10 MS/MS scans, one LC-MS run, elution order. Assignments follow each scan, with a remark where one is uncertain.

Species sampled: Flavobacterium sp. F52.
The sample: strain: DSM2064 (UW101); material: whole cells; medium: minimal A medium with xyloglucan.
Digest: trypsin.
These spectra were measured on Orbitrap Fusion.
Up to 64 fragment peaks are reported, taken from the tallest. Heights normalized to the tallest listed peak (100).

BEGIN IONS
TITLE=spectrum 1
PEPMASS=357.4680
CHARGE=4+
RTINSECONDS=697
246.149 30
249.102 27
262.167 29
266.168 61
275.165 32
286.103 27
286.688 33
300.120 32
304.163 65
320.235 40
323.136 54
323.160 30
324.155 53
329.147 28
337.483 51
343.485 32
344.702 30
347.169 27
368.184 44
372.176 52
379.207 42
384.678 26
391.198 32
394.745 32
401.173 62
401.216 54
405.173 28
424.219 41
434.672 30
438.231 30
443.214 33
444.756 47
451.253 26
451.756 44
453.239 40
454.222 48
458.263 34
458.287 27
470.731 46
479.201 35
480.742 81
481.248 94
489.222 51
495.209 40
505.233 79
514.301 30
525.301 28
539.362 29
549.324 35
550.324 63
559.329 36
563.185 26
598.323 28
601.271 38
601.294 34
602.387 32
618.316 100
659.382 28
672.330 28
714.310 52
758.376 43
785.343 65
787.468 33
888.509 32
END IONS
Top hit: SLKPLLEPHHKK - toss-up
Neutral mass: 1425.843 Da
Annotation:
y(4): 549.324
y(4)^2: 275.165
y(7) +LEP: 888.509
y(7)^2: 444.756
b(5): 539.362
y(6)-H2O^2: 379.207

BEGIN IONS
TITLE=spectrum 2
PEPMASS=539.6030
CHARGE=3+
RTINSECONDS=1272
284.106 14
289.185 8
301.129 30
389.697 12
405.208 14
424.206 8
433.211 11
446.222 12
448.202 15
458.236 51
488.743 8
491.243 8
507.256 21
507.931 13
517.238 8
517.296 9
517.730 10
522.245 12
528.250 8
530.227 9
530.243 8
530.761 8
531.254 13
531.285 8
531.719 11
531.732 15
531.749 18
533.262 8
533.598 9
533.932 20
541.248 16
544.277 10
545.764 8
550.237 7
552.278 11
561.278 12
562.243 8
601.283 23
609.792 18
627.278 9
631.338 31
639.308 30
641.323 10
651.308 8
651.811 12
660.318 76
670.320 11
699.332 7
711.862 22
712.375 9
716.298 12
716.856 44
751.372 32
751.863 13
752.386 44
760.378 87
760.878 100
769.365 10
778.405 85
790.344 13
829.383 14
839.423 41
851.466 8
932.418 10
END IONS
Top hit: PSITQNHSLSFSGGGK - very likely
Modifications: none; Monoisotopic mass: 1615.7954 Da; Precursor error: -5.1 ppm; Neutral mass: 1615.787 Da; Residues the ladder does not order: S12-K16
Annotation:
y(5): 405.208
y(6) +F: 552.278
y(7) +S: 639.308
y(8) +L: 752.386
y(9) +S: 839.423
y(10)^2 +H: 488.743
y(11)^2 +N: 545.764
y(12)^2 +Q: 609.792
y(13)^2 +T: 660.318
y(14)^2 +I: 716.856
y(15)^2 +S: 760.378
y(15)^3: 507.256
b(6): 641.323
b(7)^2 +H: 389.697
b(8)^2 +S: 433.211
b(10)^2 +LS: 533.262
y(12)-NH3^2: 601.283
y(13)-H2O^2: 651.308
y(13)-NH3^2: 651.811
y(15)-H2O^2: 751.372
y(15)-NH3^2: 751.863
b(8)-H2O^2: 424.206
b(13)-NH3^2: 670.320
precursor-H2O^3: 533.598
precursor-NH3^3: 533.932
y(15)^2 isotope: 760.878
Further peaks fit a co-eluting peptide: YHFNIDAAK/2 at m/z 539.77, with y(3) 289.185, b(2) 301.129, y(5) 517.296, b(4) 562.243, y(6) 631.338, y(7) 778.405, b(6) 790.344, b(8) 932.418

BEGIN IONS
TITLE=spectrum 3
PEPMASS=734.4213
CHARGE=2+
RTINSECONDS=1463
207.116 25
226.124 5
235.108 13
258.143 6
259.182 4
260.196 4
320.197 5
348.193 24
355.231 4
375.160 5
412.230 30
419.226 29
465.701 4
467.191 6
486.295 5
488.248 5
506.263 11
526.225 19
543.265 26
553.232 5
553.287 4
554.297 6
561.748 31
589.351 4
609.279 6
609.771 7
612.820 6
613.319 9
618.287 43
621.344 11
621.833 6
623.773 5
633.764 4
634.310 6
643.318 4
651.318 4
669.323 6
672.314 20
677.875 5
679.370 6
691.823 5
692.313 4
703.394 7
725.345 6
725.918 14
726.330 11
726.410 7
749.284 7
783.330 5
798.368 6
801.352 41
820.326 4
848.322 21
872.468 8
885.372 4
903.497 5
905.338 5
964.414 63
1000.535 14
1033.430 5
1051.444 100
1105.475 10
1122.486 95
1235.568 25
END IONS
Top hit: ILQLQEKEPELK - very likely
Modifications: none; Monoisotopic mass: 1466.8344 Da; Precursor error: -4.4 ppm; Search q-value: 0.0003; Neutral mass: 1466.828 Da; Residues the ladder does not order: E6-E8, P9-E10, L11-K12
Annotation:
y(2) +LK: 260.196
y(4) +PE: 486.295
y(7) +EKE: 872.468
y(8) +Q: 1000.535
y(10)^2 +QL: 621.344
y(11)^2 +L: 677.875
b(3) +ILQ: 355.231
y(6)-NH3: 726.410
y(10)-NH3^2: 612.820
precursor-NH3^2: 725.918
Further peaks fit a co-eluting peptide: SFIASYEEMHQK/2 at m/z 735.34, with b(2) 235.108, b(3) 348.193, y(3) 412.230, b(4) 419.226, b(5) 506.263, b(6) 669.323, y(5) 672.314, b(7) 798.368, y(6) 801.352, y(7) 964.414, y(8) 1051.444, y(9) 1122.486, y(10) 1235.568

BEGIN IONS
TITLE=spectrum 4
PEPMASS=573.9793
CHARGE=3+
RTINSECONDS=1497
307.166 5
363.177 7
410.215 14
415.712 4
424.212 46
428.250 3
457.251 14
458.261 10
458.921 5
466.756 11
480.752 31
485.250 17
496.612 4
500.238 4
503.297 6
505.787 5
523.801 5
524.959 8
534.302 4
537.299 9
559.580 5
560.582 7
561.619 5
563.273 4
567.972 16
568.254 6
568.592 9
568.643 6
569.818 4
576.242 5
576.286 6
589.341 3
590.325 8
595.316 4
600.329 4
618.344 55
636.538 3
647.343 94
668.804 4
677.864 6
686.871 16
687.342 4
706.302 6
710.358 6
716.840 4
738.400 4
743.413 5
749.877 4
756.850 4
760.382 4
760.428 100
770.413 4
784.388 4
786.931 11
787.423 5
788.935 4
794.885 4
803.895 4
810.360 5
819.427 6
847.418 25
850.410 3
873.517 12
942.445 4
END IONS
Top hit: FSLHPAGHIIGSSQIR - near certain
Modifications: none; Monoisotopic mass: 1718.9216 Da; Precursor error: -3.2 ppm; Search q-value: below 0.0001; Neutral mass: 1718.916 Da; Residues the ladder does not order: S13-R16
Annotation:
y(4): 503.297
y(5) +S: 590.325
y(6) +G: 647.343
y(7) +I: 760.428
y(8) +I: 873.517
y(9)^2 +H: 505.787
y(10)^2 +G: 534.302
y(11)^2 +A: 569.818
y(12)^2 +P: 618.344
y(13)^2 +H: 686.871
y(14)^2 +L: 743.413
y(15)^2 +S: 786.931
y(15)^3: 524.959
b(4): 485.250
b(7) +PAG: 710.358
b(8) +H: 847.418
b(8)^2: 424.212
b(9)^2 +I: 480.752
b(10)^2 +I: 537.299
y(8)-H2O^2: 428.250
y(13)-H2O^2: 677.864
a(4): 457.251
a(8): 819.427
precursor-H2O^3: 567.972
internal-HPAG: 363.177
internal-PAGHII: 589.341

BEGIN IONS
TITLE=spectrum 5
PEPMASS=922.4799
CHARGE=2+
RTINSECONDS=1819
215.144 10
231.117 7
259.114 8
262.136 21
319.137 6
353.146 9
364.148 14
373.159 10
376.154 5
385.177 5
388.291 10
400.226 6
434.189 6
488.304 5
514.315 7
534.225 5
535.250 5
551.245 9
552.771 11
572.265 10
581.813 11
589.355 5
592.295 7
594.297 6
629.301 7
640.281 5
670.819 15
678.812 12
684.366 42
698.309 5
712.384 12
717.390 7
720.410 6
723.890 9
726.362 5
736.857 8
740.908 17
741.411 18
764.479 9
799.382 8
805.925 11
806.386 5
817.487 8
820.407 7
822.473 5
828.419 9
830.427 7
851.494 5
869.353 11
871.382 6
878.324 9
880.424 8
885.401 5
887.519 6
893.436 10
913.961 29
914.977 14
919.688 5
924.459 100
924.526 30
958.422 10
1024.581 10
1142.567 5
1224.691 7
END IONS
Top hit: AYELGSAQHANLTILDK - very likely
Modifications: none; Monoisotopic mass: 1842.9476 Da; Precursor error: -1.3 ppm; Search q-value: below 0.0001; Neutral mass: 1842.945 Da; Residues the ladder does not order: A1-E3, G5-Q8, A10-L12, D16-K17
Annotation:
y(2) +DK: 262.136
y(4) +IL: 488.304
y(5) +T: 589.355
y(8) +ANL: 887.519
y(9) +H: 1024.581
y(13)^2: 684.366
y(14)^2 +L: 740.908
b(3) +AYE: 364.148
b(14)-H2O^2: 726.362
precursor-NH3^2: 913.961
y(14)^2 isotope: 741.411

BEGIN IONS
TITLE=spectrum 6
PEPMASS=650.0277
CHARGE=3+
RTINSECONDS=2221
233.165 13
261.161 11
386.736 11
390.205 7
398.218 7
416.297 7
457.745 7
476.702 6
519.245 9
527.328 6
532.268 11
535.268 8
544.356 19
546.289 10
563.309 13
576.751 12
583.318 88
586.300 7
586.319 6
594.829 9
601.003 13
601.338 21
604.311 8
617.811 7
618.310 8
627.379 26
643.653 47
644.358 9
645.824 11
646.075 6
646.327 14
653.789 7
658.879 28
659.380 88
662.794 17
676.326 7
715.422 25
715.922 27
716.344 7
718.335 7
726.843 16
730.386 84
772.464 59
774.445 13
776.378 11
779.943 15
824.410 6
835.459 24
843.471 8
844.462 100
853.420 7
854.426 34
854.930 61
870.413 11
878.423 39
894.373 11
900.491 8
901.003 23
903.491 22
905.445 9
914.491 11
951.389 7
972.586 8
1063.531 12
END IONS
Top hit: FLEELKSESILDQIKR - near certain
Modifications: none; Monoisotopic mass: 1947.0677 Da; Precursor error: -3.3 ppm; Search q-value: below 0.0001; Neutral mass: 1947.061 Da; Residues the ladder does not order: S7-E8, I14-R16
Annotation:
y(3) +IKR: 416.297
y(4) +Q: 544.356
y(5) +D: 659.380
y(6) +L: 772.464
y(6)^2: 386.736
y(8) +SI: 972.586
y(10)^2 +SE: 594.829
y(11)^2 +K: 658.879
y(12)^2 +L: 715.422
y(13)^2 +E: 779.943
y(14)^2 +E: 844.462
y(14)^3: 563.309
y(15)^2 +L: 901.003
y(15)^3: 601.003
b(2) +FL: 261.161
b(3) +E: 390.205
b(4) +E: 519.245
b(9): 1063.531
b(9)^2: 532.268
y(4)-NH3: 527.328
y(10)-NH3^2: 586.319
y(14)-H2O^2: 835.459
a(2): 233.165
precursor-NH3^3: 644.358
y(15)^3 isotope: 601.338
y(12)^2 isotope: 715.922

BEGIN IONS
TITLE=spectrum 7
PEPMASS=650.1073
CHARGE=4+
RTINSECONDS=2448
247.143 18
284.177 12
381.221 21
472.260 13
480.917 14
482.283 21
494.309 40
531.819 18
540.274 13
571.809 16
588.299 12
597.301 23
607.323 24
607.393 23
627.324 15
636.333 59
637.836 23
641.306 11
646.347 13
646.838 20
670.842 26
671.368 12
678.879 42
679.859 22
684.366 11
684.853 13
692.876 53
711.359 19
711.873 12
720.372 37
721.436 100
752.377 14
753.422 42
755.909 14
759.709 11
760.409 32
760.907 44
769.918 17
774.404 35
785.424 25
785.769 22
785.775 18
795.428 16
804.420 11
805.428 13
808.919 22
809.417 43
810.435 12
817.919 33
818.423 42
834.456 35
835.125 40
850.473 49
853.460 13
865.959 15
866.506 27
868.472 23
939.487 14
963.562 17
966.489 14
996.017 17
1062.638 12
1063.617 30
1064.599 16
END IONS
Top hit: KLITQEKWDEIYSLENLIHPK - very likely
Modifications: none; Monoisotopic mass: 2596.3901 Da; Precursor error: +3.8 ppm; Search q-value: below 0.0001; Neutral mass: 2596.400 Da; Residues the ladder does not order: K1-D9, P20-K21
Annotation:
y(3) +HPK: 381.221
y(4) +I: 494.309
y(5) +L: 607.393
y(6) +N: 721.436
y(7) +E: 850.473
y(8) +L: 963.562
y(8)^2: 482.283
y(10)^2 +YS: 607.323
b(9)^2: 571.809
b(10)^2 +E: 636.333
b(11)^2 +I: 692.876
b(12)^2 +Y: 774.404
b(13)^2 +S: 817.919
b(16)^2 +LEN: 996.017
b(19)^3 +LIH: 785.424
b(5)-NH3^2: 284.177
b(10)-H2O^2: 627.324
b(11)-NH3^2: 684.366
b(13)-H2O^2: 808.919
b(13)-NH3^2: 809.417
b(14)-NH3^2: 865.959
b(13)^2 isotope: 818.423

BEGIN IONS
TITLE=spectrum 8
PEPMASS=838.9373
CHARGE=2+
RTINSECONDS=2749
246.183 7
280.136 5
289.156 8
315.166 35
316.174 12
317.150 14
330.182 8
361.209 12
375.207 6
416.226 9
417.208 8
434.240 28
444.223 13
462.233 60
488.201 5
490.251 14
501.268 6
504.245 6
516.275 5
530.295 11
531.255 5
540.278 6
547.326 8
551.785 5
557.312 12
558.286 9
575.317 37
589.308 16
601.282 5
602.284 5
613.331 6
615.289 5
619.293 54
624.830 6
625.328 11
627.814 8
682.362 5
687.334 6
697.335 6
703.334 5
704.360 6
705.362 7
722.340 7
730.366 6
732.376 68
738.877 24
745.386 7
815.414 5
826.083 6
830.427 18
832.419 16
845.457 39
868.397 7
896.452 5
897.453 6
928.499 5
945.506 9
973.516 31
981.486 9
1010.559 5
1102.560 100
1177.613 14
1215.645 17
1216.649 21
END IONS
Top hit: SLNFIEQIIEEDVK - near certain
Modifications: none; Monoisotopic mass: 1675.8669 Da; Precursor error: -4.1 ppm; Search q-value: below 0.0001; Neutral mass: 1675.860 Da; Residues the ladder does not order: S1-L2, V13-K14
Annotation:
y(2) +VK: 246.183
y(3) +D: 361.209
y(4) +E: 490.251
y(5) +E: 619.293
y(6) +I: 732.376
y(7) +I: 845.457
y(8) +Q: 973.516
y(9) +E: 1102.560
y(9)^2: 551.785
y(10) +I: 1215.645
y(12)^2 +NF: 738.877
b(3) +SLN: 315.166
b(4) +F: 462.233
b(5) +I: 575.317
b(6) +E: 704.360
b(7) +Q: 832.419
b(8) +I: 945.506
y(5)-H2O: 601.282
y(12)-NH3^2: 730.366
b(4)-H2O: 444.223
b(5)-H2O: 557.312
b(5)-NH3: 558.286
b(6)-NH3: 687.334
a(4): 434.240
a(5): 547.326
precursor-NH3^2: 830.427
internal-NFIE: 504.245
y(10) isotope: 1216.649

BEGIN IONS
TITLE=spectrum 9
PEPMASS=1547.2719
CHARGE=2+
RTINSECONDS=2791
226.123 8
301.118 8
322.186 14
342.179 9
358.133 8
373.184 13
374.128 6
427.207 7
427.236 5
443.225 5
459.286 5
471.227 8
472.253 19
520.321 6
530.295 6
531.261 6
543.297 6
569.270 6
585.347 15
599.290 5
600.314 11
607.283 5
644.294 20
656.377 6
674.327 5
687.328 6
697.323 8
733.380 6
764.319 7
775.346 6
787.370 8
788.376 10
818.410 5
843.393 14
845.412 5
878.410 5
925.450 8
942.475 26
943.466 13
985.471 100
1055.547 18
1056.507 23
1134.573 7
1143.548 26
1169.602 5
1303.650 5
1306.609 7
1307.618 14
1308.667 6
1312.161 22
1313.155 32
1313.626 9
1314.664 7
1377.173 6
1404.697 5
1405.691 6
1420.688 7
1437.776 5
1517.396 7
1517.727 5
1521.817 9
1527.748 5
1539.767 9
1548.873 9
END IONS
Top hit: GIDGQPQFVISYIAANLYSAPTTSNYFR - very likely
Modifications: none; Monoisotopic mass: 3092.5244 Da; Precursor error: +1.6 ppm; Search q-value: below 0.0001; Neutral mass: 3092.529 Da; Residues the ladder does not order: G1-D3, G4-Q5, P6-F8, S11-L17, P21-T22, T23-S24, N25-Y26, F27-R28
Annotation:
y(2) +FR: 322.186
y(4) +NY: 599.290
y(6) +TS: 787.370
y(8) +PT: 985.471
y(9) +A: 1056.507
y(10) +S: 1143.548
y(11) +Y: 1306.609
y(23)^2: 1312.161
y(25)^2 +GQ: 1404.697
b(8): 843.393
b(9) +V: 942.475
b(10) +I: 1055.547
y(23)-NH3^2: 1303.650
internal-PQF: 373.184
internal-PQFV: 472.253

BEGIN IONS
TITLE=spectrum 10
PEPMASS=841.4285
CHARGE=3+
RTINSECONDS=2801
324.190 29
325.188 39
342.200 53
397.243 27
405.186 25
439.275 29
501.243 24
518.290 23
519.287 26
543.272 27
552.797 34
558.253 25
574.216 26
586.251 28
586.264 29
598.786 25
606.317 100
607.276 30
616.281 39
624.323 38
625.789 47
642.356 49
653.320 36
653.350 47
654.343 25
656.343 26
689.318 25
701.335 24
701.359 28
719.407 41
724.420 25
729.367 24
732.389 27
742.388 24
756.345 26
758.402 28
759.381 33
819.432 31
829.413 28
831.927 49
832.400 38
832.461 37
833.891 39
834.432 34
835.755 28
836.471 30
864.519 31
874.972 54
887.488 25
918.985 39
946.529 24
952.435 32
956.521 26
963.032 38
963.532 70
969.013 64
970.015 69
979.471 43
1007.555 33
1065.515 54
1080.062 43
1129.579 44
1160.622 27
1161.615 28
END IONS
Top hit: YTTGYTSLFNTIGFVVETHMLK - toss-up
Neutral mass: 2521.264 Da
Annotation:
y(8): 956.521
y(10) +GF: 1160.622
y(15)^2: 874.972
y(17)^2 +TS: 969.013
y(20)^2 +TGY: 1129.579
b(5): 586.251
a(5): 558.253
precursor-NH3^3: 835.755
y(10) isotope: 1161.615